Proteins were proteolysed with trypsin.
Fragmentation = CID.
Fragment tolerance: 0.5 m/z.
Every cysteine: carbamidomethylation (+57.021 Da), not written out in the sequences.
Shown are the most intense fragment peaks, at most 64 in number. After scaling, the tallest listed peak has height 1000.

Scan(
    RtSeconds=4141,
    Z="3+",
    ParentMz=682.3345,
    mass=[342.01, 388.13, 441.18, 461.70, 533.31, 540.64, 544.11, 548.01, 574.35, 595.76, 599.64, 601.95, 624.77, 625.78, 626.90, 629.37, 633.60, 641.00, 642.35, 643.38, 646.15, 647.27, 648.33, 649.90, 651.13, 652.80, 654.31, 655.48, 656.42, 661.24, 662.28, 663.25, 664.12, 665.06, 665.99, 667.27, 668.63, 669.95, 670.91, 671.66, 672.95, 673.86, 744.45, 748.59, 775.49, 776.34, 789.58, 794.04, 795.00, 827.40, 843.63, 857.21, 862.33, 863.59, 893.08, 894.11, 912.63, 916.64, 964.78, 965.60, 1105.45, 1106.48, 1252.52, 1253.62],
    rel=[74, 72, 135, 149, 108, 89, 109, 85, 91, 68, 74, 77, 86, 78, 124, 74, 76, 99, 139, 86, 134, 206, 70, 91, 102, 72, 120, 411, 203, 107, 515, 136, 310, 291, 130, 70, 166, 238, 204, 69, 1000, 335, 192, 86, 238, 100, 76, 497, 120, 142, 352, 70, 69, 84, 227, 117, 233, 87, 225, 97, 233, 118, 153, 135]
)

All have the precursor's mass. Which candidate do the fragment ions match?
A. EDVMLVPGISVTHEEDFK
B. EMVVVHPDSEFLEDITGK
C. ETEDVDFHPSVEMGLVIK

Option: B; peptide: EMVVVHPDSEFLEDITGK.

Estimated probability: 0.99
Labelled peaks: 533.31 = y(5), 662.28 = y(6), 775.49 = y(7), 744.45 = y(13)²⁺, 794.04 = y(14)²⁺, 843.63 = y(15)²⁺, 893.08 = y(16)²⁺, 595.76 = y(16)³⁺, 441.18 = b(4)-H2O, 912.63 = b(16)-H2O²⁺, 663.25 = y(6)+i, 776.34 = y(7)+i